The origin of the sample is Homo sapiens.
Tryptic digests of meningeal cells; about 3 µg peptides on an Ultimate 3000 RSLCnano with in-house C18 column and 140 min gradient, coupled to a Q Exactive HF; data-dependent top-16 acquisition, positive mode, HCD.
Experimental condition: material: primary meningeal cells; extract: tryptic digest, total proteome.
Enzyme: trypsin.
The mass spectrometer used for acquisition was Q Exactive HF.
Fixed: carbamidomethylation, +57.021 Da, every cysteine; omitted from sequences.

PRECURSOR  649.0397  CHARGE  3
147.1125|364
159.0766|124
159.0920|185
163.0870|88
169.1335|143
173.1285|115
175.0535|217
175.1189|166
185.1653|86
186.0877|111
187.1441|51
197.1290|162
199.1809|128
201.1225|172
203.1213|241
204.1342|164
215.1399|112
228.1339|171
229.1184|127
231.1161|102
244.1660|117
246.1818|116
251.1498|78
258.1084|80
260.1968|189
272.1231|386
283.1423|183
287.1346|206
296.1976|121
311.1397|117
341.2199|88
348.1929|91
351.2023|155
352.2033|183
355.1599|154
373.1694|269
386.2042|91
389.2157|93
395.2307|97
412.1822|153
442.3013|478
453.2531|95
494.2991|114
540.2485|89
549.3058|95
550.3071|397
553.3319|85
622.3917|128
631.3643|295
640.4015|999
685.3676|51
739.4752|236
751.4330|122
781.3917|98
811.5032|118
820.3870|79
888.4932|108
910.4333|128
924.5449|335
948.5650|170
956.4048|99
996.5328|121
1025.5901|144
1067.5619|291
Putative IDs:
* KQEWIQAIHSTIHLLK, 90%
Calculated mass: 1944.0945 Da
Bond coverage: 7 of 15
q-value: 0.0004
Protein match: Switch-associated protein 70 (SWAP70, Q9UH65)
Protein positions: 294-309
Measured neutral mass: 1944.097 Da
Residues whose order the peaks leave open: K1-E3, W4-I5, Q6-I8, S10-H13
Ions assigned:
147.1125|364 y1
159.0766|124 ?
159.0920|185 imm W
163.0870|88 ?
169.1335|143 ?
173.1285|115 ?
175.0535|217 ?
175.1189|166 ?
185.1653|86 ?
186.0877|111 ?
187.1441|51 y3(2+)
197.1290|162 ?
199.1809|128 ?
201.1225|172 ?
203.1213|241 ?
204.1342|164 ?
215.1399|112 ?
228.1339|171 ?
229.1184|127 ?
231.1161|102 ?
244.1660|117 ?
246.1818|116 ?
251.1498|78 ?
258.1084|80 ?
260.1968|189 y2
272.1231|386 ?
283.1423|183 ?
287.1346|206 ?
296.1976|121 ?
311.1397|117 ?
341.2199|88 ?
348.1929|91 ?
351.2023|155 ?
352.2033|183 ?
355.1599|154 ?
373.1694|269 ?
386.2042|91 b3
389.2157|93 ?
395.2307|97 ?
412.1822|153 ?
442.3013|478 ?
453.2531|95 ?
494.2991|114 ?
540.2485|89 ?
549.3058|95 ?
550.3071|397 ?
553.3319|85 ?
622.3917|128 ?
631.3643|295 ?
640.4015|999 ?
685.3676|51 b5
739.4752|236 ?
751.4330|122 ?
781.3917|98 ?
811.5032|118 y7
820.3870|79 ?
888.4932|108 ?
910.4333|128 ?
924.5449|335 ?
948.5650|170 y8
956.4048|99 ?
996.5328|121 ?
1025.5901|144 ?
1067.5619|291 ?